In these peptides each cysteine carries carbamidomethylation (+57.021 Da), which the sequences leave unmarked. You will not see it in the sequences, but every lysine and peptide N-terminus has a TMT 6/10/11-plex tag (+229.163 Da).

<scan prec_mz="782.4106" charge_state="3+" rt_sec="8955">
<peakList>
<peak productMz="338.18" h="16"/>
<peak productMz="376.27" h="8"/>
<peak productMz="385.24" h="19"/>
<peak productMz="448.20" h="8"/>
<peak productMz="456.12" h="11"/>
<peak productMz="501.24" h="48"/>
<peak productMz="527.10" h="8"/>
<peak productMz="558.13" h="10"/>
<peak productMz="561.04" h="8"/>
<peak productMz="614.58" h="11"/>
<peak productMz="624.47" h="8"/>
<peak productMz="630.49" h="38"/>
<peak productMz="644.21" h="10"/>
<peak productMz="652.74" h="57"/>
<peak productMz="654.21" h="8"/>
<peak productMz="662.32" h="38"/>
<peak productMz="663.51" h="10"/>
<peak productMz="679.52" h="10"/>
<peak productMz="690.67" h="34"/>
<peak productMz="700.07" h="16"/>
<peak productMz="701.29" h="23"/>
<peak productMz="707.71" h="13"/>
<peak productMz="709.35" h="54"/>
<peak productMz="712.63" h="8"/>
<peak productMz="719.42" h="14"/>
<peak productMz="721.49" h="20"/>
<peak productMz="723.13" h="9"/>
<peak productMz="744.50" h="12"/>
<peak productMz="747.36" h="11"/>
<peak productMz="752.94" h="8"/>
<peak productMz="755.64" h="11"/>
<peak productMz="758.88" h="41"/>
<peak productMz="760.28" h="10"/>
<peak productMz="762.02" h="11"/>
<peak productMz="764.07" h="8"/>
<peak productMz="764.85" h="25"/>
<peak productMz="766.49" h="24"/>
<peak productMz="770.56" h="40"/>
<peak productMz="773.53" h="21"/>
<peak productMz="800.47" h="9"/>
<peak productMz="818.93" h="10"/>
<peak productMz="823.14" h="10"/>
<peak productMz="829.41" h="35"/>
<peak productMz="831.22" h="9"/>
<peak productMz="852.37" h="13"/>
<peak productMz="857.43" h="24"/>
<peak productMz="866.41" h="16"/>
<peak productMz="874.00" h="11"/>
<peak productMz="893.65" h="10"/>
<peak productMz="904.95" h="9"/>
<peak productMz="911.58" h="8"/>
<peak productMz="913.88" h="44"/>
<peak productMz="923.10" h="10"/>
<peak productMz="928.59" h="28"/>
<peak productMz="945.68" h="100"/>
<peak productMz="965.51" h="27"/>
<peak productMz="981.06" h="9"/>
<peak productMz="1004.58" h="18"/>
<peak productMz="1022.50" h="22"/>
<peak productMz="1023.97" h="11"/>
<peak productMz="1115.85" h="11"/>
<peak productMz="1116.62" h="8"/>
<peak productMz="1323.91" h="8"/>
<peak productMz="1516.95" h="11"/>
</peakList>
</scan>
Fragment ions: y2 at 338.18; y3 at 501.24; b9(2+) at 624.47; b10(2+) at 652.74; y11(2+) at 662.32; y12(2+) at 690.67; y5 at 701.29; b11(2+) at 709.35; b4 at 721.49; y13(2+) at 747.36; b12(2+) at 758.88; b13(2+) at 823.14; y6 at 829.41; b5 at 852.37; b14-H2O(2+) at 857.43; b14(2+) at 866.41; y7-NH3 at 911.58; b15-H2O(2+) at 913.88; b15(2+) at 923.10; y7 at 928.59; b6 at 965.51; b16(2+) or b7-H2O at 1004.58; b7 at 1022.50
Sequence: SFQEMLGPQGLVQSLYYR [0.99]
PTMs: only the fixed ones | Elemental formula: C104[13C]4H166N25[15N]O30S | Mass error: +0.5 ppm | Bonds covered: 12 of 17 | Source protein: Carbonic anhydrase (PAPYR_6985, A0ABQ8UFG6) | Protein positions: 192-209 | Taxon: Paratrimastix pyriformis | Neutral mass: 2344.210 Da | Order not shown by the fragments: S1-E4, P8-Q9, Y17-R18

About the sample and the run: The sample under study is from Paratrimastix pyriformis. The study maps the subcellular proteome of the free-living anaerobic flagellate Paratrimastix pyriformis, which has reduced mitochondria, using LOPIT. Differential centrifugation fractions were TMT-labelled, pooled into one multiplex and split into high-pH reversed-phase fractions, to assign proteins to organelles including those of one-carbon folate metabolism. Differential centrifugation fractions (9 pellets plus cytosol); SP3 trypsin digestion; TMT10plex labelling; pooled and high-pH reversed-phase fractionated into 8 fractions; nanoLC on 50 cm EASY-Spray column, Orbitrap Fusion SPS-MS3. Sample conditions: material: cells; tmt channels: differential centrifugation subcellular fractions (LOPIT). The digestion used trypsin. Data were collected with CID fragmentation on Orbitrap Fusion. Expect fragment mass errors of up to 0.5 m/z.